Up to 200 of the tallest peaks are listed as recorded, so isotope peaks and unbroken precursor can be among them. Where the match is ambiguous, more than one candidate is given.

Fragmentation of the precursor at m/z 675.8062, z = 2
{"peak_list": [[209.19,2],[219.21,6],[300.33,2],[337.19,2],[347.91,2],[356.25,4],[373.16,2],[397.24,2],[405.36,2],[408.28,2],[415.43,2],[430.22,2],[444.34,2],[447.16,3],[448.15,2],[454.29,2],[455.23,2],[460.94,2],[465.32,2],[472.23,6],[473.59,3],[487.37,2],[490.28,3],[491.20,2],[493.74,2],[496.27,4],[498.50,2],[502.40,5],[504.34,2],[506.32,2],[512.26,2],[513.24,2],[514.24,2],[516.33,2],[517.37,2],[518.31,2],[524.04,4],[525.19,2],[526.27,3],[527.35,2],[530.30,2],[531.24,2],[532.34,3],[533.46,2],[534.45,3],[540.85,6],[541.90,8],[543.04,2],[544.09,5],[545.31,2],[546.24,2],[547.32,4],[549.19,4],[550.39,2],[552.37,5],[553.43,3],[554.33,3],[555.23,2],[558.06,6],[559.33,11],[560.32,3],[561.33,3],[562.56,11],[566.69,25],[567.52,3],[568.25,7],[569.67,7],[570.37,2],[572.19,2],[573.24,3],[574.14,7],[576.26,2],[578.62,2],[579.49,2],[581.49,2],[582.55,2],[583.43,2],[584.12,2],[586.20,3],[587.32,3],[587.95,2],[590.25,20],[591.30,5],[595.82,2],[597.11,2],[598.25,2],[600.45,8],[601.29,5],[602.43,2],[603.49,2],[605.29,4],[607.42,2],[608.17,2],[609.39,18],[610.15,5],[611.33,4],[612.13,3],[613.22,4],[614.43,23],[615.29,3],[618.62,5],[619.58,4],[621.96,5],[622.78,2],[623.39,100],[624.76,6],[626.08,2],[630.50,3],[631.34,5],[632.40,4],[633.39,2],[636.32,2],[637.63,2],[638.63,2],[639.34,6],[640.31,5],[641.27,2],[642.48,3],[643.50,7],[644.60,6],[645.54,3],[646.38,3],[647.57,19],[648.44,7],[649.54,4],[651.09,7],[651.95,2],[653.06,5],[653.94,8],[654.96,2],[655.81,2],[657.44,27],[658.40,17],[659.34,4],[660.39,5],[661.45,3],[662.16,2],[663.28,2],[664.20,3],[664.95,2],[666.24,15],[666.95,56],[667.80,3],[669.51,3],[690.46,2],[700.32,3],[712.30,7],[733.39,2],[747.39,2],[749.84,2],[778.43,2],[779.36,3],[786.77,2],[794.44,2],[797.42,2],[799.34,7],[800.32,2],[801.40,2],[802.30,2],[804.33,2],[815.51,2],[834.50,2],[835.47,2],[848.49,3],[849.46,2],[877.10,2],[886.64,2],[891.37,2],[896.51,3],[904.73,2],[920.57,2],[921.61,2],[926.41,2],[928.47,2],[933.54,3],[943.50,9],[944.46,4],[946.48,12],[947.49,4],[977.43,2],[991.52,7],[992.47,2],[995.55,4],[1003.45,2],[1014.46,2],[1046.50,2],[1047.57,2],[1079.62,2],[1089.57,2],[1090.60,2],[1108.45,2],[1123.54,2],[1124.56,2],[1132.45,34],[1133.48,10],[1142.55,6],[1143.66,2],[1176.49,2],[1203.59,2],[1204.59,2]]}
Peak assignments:
- y2+, 219.21
- y5+, 552.37
- y6+, 639.34
- y9+, 1014.46
- b5+, 549.19
- b6+, 712.30
- b7+, 799.34
- b8+, 946.48
- b9+, 1003.45
- b10+, 1132.45
- b10++, 566.69
- b11++, 623.39
- b11-H2O++, 614.43
- precursor-H2O++, 666.95
- b7+ 13C, 800.32
- b8+ 13C, 947.49
- b10+ 13C, 1133.48
Candidate: AQHPDYSFGELS
Match confidence: 99%
Modified residues: none; Elemental formula: C60H83N15O21; Cleavages seen: 8 of 11; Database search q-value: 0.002; Observed mass: 1349.598 Da; Peptide ends: one end was not made by the enzyme; Residues whose order the peaks leave open: A1-H3, P4-D5

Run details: Experimental condition: run type: standard; material: synthetic tryptic peptide pool. Data were collected with CID fragmentation on Orbitrap Fusion ETD. The fragment scans are low resolution (about ±0.5 m/z). Origin: chemical peptide synthesis.